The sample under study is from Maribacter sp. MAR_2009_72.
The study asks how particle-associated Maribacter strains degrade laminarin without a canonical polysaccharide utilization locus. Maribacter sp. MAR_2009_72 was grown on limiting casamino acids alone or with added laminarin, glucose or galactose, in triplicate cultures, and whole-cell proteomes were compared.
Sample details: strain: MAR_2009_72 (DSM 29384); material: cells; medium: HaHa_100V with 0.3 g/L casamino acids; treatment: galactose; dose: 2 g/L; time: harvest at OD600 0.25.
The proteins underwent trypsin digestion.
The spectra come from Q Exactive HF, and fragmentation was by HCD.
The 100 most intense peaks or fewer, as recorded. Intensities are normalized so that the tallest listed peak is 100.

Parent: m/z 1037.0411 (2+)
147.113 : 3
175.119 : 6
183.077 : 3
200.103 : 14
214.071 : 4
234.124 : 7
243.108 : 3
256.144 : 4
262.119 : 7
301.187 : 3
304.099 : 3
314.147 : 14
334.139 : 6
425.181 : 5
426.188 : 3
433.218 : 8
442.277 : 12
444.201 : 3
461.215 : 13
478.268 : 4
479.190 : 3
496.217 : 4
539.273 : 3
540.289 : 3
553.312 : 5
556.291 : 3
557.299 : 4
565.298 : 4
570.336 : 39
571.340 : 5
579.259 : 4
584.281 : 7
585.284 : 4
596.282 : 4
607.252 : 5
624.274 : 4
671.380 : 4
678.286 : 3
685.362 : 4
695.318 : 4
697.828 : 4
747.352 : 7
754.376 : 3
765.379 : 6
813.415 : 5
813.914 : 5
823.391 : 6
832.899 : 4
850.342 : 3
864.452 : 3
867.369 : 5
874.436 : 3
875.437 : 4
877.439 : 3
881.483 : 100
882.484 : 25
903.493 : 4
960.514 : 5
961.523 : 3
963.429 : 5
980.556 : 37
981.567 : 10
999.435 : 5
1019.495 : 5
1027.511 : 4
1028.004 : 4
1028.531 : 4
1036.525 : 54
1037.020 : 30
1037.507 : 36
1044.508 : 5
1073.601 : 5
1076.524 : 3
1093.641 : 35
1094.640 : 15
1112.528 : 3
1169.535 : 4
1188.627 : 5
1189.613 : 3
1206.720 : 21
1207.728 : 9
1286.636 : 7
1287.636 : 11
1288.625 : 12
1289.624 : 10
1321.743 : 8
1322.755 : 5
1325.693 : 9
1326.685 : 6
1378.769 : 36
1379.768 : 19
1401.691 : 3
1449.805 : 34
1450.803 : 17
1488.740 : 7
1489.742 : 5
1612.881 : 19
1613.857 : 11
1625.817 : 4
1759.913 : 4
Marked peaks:
175.119 → y1
442.277 → y4
570.336 → y5
685.362 → y6
881.483 → y8
980.556 → y9
1093.641 → y10
1206.720 → y11
1321.743 → y12
1378.769 → y13
1449.805 → y14
1612.881 → y15
1759.913 → y16
200.103 → b2
314.147 → b3
461.215 → b4
624.274 → b5
695.318 → b6
867.369 → b8
553.312 → y5-17
864.452 → y8-17
183.077 → b2-17
607.252 → b5-17
678.286 → b6-17
850.342 → b8-17
963.429 → b9-17
433.218 → a4
596.282 → a5
1028.531 → precursor-17(2+)
234.124 → int(NF-28)
243.108 → int(QN)
262.119 → int(NF)
425.181 → int(NFY)
496.217 → int(NFYA)
426.188 → int(NFY) M+1
571.340 → y5 M+1
882.484 → y8 M+1
981.567 → y9 M+1
1094.640 → y10 M+1
1207.728 → y11 M+1
1322.755 → y12 M+1
1379.768 → y13 M+1
1450.803 → y14 M+1
Proposed peptides:
  AQNFYAGDIIVPVDQPGIR (99%)
Formula: C94H145N25O28
Calculated monoisotopic mass: 2072.0691 Da
Explained intensity: 60%
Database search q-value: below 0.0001
Precursor neutral mass: 2072.068 Da
Stretches of unproven order: A1-Q2, P12-V13, P16-I18